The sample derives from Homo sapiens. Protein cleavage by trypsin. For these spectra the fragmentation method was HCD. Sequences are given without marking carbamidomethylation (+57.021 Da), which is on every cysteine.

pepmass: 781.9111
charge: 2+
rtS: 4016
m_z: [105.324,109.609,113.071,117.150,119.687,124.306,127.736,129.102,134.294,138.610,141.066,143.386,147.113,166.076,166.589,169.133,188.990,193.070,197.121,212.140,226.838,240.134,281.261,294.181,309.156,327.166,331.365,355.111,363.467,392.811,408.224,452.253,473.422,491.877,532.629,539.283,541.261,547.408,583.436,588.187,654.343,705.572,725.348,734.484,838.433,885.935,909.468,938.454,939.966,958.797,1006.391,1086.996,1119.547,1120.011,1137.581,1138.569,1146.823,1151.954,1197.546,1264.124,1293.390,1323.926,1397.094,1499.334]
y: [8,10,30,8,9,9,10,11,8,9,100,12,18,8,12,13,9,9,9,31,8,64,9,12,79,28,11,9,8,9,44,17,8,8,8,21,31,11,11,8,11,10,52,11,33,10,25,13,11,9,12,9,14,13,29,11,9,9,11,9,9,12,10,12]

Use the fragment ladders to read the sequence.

Precursor m/z 781.9111 at 2+ works out to 1561.808 Da neutral mass.

y series (read from the C-terminus; start 19.018, water plus a proton):
y1 147.113: +128.095 = K
y2 294.181: +147.068 = F
y4 452.253: +158.072 = tentatively A + S, or G + T, order unknown
y5 539.283: +87.030 = S
y 725.348: +186.065 = tentatively W, or A + D, or E + G, order unknown
y 838.433: +113.085 = L/I
y 909.468: +71.035 = A
y 1137.581: +228.113 = tentatively D + L/I, or E + V, or M + P, order unknown
Delta (MH+ - last y): 425.23 = a gap, left open

Series: b; read from: N-terminus; start: a proton (1.007):
b1 141.066: +140.059 = P with the terminal +43.01
b2 240.134: +99.068 = V
b3 327.166: +87.032 = S
b5 541.261: +214.095 = tentatively D + V, order unknown
b6 654.343: +113.082 = L/I

The complement of y 1137.581 lies 99.08 from b 327.166: V
The complement of y 1137.581 lies 115.02 from b 541.261: D

These singly charged ions give only part of the sequence: [Carbamyl]-PVSVDLAL(186.065 Da)S(158.072 Da)FK. Leu and Ile weigh the same, so both are written L.

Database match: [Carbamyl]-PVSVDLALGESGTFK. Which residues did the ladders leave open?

186.065 Da is GE, whose residues add up to 186.064.
158.072 Da is GT, whose residues add up to 158.069.
The whole peptide comes to 1561.799 Da, against 1561.808 measured.

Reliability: 99%
Marked peaks:
113.071  a1
129.102  y1-H2O
141.066  b1
147.113  y1
212.140  a2
240.134  b2
294.181  y2
309.156  b3-H2O
327.166  b3
408.224  b4-H2O
452.253  y4
539.283  y5
541.261  b5
654.343  b6
725.348  y7
838.433  y8
909.468  y9
1137.581  y11